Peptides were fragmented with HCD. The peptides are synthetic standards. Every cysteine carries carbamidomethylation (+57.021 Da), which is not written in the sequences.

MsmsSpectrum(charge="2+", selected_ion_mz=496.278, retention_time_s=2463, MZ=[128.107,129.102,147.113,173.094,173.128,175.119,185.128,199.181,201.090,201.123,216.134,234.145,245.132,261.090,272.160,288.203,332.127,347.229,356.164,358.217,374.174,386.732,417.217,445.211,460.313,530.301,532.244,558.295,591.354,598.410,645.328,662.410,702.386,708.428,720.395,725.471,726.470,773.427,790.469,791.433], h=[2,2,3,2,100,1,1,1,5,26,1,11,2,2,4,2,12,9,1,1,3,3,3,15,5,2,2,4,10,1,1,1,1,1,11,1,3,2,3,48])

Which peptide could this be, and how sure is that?
SLAEMLISK
Estimated confidence: 99%

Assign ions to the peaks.
y1-H2O 129.102, y1 147.113, a2 173.128, internal LA 185.128, b2 201.123, y2-H2O 216.134, y2 234.145, internal ML 245.132, internal EM 261.090, b3 272.160, internal AEM 332.127, y3 347.229, internal EML-H2O 356.164, internal MLI 358.217, internal EML 374.174, internal LAEM 445.211, y4 460.313, b5 532.244, y5 591.354, b6 645.328, y6-H2O 702.386, y6 720.395, y7-H2O 773.427, y7 791.433

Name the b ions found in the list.
b2, b3, b5 and b6.

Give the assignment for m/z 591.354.
That peak, m/z 591.354, is y5: the last 5 residues (MLISK), charge 1+.

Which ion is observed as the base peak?
Assignment for m/z 173.128: a2, i.e. the first 2 residues (SL), charge 1+, minus CO.

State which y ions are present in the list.
y1, y2, y3, y4, y5, y6 and y7.